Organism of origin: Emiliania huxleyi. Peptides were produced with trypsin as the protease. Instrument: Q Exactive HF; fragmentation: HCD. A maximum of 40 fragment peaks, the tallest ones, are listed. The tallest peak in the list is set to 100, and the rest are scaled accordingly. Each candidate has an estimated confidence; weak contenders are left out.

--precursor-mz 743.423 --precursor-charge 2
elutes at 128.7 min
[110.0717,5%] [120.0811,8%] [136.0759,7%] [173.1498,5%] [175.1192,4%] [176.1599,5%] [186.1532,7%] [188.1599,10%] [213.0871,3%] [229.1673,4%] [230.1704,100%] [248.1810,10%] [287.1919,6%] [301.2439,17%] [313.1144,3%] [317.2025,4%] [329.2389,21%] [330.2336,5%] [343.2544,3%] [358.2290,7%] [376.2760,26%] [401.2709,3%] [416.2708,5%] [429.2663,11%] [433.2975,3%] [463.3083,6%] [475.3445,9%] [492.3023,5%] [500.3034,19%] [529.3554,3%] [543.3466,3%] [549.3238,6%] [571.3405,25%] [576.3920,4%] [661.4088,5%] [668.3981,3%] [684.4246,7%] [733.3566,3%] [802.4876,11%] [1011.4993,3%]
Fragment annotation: y1 +K[TMT6plex] (376.2760); y2 +V (475.3445); y4 +GE (661.4088); b1 +[TMT6plex]-V (329.2389); b2 +Y (492.3023); b3 +G (549.3238); b7 (1011.4993); a1 (301.2439); immonium F (120.0811); immonium Y (136.0759); cleaved tag (230.1704)
Likeliest peptide: [TMT6plex]-VYGFEGEVK[TMT6plex]
Estimated probability: 99%
Not ruled out: none
Formula: C64[13C]8H110N12[15N]2O19; Calculated monoisotopic mass: 1484.8281 Da; Intensity explained: 53%; Cleavages seen: 6 of 8; Measured neutral mass: 1484.831 Da